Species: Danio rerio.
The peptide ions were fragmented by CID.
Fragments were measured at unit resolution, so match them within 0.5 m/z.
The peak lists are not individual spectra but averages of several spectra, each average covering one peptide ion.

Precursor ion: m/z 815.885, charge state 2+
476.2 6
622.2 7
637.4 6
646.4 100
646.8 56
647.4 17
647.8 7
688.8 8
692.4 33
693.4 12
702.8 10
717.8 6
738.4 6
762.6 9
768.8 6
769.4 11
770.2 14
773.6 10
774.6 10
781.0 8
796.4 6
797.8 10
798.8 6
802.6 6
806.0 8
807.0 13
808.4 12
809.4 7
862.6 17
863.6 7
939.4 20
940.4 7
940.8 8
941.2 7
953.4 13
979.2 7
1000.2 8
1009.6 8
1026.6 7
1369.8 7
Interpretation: Q[-17.0265]DLPNAM[+15.9949]AVSELTDK - 99%
Modified residues: cyclisation to pyroglutamate on Q1 and oxidation on M7
Elemental formula: C68H111N17O27S
Calculated mass: 1629.7556 Da
Share of listed intensity explained: 53%
Residues whose order the peaks leave open: Q1-D2, P4-A6, A8-V9, L12-T13, D14-K15
Fragment matches:
476.2  y4
622.2  b6
637.4  y12-H2O^2
646.4  y12^2
692.4  y6
693.4  y6 iso1
702.8  y13^2
769.4  b7
773.6  y7-H2O
807.0  p-H2O^2
862.6  y8
863.6  y8 iso1
939.4  b9
940.4  b9 iso1
1009.6  y9
1026.6  b10
1369.8  b13